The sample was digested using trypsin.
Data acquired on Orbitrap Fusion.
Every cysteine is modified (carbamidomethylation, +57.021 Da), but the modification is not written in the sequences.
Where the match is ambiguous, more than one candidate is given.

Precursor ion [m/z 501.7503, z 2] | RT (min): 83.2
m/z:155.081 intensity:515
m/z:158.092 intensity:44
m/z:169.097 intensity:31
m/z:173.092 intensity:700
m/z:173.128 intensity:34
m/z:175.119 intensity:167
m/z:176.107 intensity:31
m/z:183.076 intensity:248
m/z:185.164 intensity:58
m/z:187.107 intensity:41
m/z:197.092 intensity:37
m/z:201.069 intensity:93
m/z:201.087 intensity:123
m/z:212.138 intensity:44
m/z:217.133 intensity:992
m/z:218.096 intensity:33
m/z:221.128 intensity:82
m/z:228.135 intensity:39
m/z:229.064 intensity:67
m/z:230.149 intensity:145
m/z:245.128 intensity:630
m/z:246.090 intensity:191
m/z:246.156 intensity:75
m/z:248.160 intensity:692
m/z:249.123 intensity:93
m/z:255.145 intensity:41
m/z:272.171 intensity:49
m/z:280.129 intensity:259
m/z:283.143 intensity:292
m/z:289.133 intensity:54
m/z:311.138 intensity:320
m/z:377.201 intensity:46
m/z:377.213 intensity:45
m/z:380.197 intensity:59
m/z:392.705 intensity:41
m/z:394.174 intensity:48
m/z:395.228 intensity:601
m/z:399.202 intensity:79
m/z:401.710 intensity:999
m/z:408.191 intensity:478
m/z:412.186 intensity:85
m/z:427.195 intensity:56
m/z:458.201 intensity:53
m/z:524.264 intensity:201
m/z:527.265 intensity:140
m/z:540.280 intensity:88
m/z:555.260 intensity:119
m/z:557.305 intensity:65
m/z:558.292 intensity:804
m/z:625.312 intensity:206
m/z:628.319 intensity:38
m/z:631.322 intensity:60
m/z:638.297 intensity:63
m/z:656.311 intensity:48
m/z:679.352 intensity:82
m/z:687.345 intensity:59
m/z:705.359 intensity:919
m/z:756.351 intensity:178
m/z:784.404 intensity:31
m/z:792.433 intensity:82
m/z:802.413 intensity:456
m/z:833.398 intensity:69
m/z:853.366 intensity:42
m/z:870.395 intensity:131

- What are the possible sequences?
  EAPFYFTK [confident, 99%]

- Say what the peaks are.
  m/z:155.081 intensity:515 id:unassigned
m/z:158.092 intensity:44 id:unassigned
m/z:169.097 intensity:31 id:internal AP
m/z:173.092 intensity:700 id:a2
m/z:173.128 intensity:34 id:unassigned
m/z:175.119 intensity:167 id:unassigned
m/z:176.107 intensity:31 id:unassigned
m/z:183.076 intensity:248 id:b2-H2O
m/z:185.164 intensity:58 id:unassigned
m/z:187.107 intensity:41 id:unassigned
m/z:197.092 intensity:37 id:unassigned
m/z:201.069 intensity:93 id:unassigned
m/z:201.087 intensity:123 id:b2
m/z:212.138 intensity:44 id:unassigned
m/z:217.133 intensity:992 id:internal PF-CO
m/z:218.096 intensity:33 id:unassigned
m/z:221.128 intensity:82 id:internal FT-CO
m/z:228.135 intensity:39 id:unassigned
m/z:229.064 intensity:67 id:unassigned
m/z:230.149 intensity:145 id:y2-H2O
m/z:245.128 intensity:630 id:internal PF
m/z:246.090 intensity:191 id:unassigned
m/z:246.156 intensity:75 id:unassigned
m/z:248.160 intensity:692 id:y2
m/z:249.123 intensity:93 id:internal FT
m/z:255.145 intensity:41 id:unassigned
m/z:272.171 intensity:49 id:unassigned
m/z:280.129 intensity:259 id:b3-H2O
m/z:283.143 intensity:292 id:internal FY-CO
m/z:289.133 intensity:54 id:unassigned
m/z:311.138 intensity:320 id:internal FY
m/z:377.201 intensity:46 id:unassigned
m/z:377.213 intensity:45 id:unassigned
m/z:380.197 intensity:59 id:unassigned
m/z:392.705 intensity:41 id:y6-H2O^2
m/z:394.174 intensity:48 id:internal YFT-H2O
m/z:395.228 intensity:601 id:y3
m/z:399.202 intensity:79 id:unassigned
m/z:401.710 intensity:999 id:y6^2
m/z:408.191 intensity:478 id:internal PFY
m/z:412.186 intensity:85 id:internal YFT
m/z:427.195 intensity:56 id:b4-H2O
m/z:458.201 intensity:53 id:unassigned
m/z:524.264 intensity:201 id:unassigned
m/z:527.265 intensity:140 id:unassigned
m/z:540.280 intensity:88 id:y4-H2O
m/z:555.260 intensity:119 id:internal PFYF
m/z:557.305 intensity:65 id:unassigned
m/z:558.292 intensity:804 id:y4
m/z:625.312 intensity:206 id:unassigned
m/z:628.319 intensity:38 id:unassigned
m/z:631.322 intensity:60 id:unassigned
m/z:638.297 intensity:63 id:unassigned
m/z:656.311 intensity:48 id:internal PFYFT
m/z:679.352 intensity:82 id:unassigned
m/z:687.345 intensity:59 id:y5-H2O
m/z:705.359 intensity:919 id:y5
m/z:756.351 intensity:178 id:unassigned
m/z:784.404 intensity:31 id:y6-H2O
m/z:792.433 intensity:82 id:unassigned
m/z:802.413 intensity:456 id:y6
m/z:833.398 intensity:69 id:unassigned
m/z:853.366 intensity:42 id:unassigned
m/z:870.395 intensity:131 id:unassigned